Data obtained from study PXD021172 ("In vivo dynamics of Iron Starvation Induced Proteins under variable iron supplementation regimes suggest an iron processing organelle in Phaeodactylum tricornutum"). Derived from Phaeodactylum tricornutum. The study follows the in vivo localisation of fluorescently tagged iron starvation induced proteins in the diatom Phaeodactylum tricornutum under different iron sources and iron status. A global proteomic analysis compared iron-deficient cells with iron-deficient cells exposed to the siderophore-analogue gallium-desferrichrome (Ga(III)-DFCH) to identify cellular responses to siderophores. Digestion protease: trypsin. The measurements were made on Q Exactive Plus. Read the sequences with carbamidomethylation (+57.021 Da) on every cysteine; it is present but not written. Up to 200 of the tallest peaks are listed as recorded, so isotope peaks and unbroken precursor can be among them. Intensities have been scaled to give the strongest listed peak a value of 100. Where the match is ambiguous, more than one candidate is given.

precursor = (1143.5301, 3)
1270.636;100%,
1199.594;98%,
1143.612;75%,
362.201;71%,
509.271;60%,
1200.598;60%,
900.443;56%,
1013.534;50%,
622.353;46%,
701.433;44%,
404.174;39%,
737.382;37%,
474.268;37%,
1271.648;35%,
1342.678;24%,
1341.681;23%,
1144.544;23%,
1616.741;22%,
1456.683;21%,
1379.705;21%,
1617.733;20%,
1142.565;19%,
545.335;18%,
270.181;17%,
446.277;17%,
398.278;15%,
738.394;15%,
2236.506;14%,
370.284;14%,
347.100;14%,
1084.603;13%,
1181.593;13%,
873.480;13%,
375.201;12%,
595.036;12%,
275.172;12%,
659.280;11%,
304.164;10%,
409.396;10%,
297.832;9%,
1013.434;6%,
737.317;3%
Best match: none found
Neutral mass: 3427.568 Da